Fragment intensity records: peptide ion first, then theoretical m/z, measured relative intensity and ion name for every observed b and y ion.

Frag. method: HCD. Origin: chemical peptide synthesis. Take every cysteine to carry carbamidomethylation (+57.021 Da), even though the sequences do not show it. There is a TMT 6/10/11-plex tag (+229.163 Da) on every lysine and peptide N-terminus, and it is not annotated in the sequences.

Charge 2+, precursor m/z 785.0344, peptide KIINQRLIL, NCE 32
245.186 | 2 y2; 464.323 | 6 b4^2+; 528.352 | 12 b5^2+; 587.428 | 32 b1
606.403 | 81 b6^2+; 642.430 | 11 y5; 662.945 | 46 b7^2+; 700.512 | 14 b2
719.487 | 100 b8^2+; 756.473 | 18 y6; 813.596 | 11 b3; 869.557 | 13 y7
927.639 | 7 b4; 982.641 | 23 y8; 1055.698 | 4 b5

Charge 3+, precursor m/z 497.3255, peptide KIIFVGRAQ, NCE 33
147.076 | 22 y1; 218.114 | 20 y2; 294.218 | 78 b1^2+; 350.760 | 85 b2^2+
407.302 | 100 b3^2+; 431.236 | 17 y4; 480.836 | 70 b4^2+; 530.370 | 41 b5^2+
558.881 | 28 b6^2+; 587.428 | 6 b1; 677.373 | 74 y6; 790.457 | 40 y7
903.541 | 21 y8

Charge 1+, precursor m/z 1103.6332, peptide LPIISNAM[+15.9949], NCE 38
166.053 | 4 y1; 237.090 | 5 y2; 343.254 | 100 b1; 351.133 | 2 y3
438.165 | 2 y4; 440.307 | 26 b2; 551.249 | 1 y5; 553.391 | 47 b3
666.475 | 22 b4; 753.507 | 10 b5; 761.386 | 1 y7; 867.550 | 9 b6
938.587 | 3 b7

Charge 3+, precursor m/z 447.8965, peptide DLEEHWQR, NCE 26
175.119 | 19 y1; 303.178 | 25 y2; 313.662 | 44 y4^2+; 345.197 | 19 b1
378.183 | 25 y5^2+; 427.216 | 38 b5^2+; 458.281 | 25 b2; 489.257 | 100 y3
499.246 | 6 y7^2+; 587.324 | 62 b3; 626.316 | 25 y4; 716.366 | 69 b4
853.425 | 6 b5

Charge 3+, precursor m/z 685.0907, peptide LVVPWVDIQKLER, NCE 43
175.119 | 35 y1; 304.162 | 3 y2; 343.254 | 81 b1; 387.755 | 1 y4^2+
417.246 | 5 y3; 442.323 | 100 b2; 451.785 | 1 y5^2+; 508.327 | 22 y6^2+
541.391 | 83 b3; 565.840 | 2 y7^2+; 615.374 | 1 y8^2+; 638.444 | 2 b4
708.414 | 3 y9^2+; 756.940 | 12 y10^2+; 774.503 | 3 y4; 806.475 | 2 y11^2+
824.523 | 7 b5; 902.562 | 4 y5; 923.592 | 1 b6; 1015.646 | 16 y6
1038.619 | 5 b7; 1130.673 | 11 y7; 1229.741 | 7 y8; 1415.821 | 4 y9
1512.874 | 17 y10; 1611.942 | 1 y11

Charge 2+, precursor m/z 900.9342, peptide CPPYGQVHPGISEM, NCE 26
366.133 | 2 y3; 390.201 | 39 b1; 487.254 | 3 b2; 584.792 | 14 b8^2+
633.291 | 100 y6; 661.829 | 11 b10^2+; 706.337 | 11 y13^2+; 718.371 | 43 b11^2+
747.370 | 3 b4; 761.887 | 11 b12^2+; 770.350 | 12 y7; 826.409 | 29 b13^2+
869.419 | 5 y8; 932.450 | 7 b6; 1031.518 | 20 b7; 1168.577 | 55 b8
1411.667 | 17 y13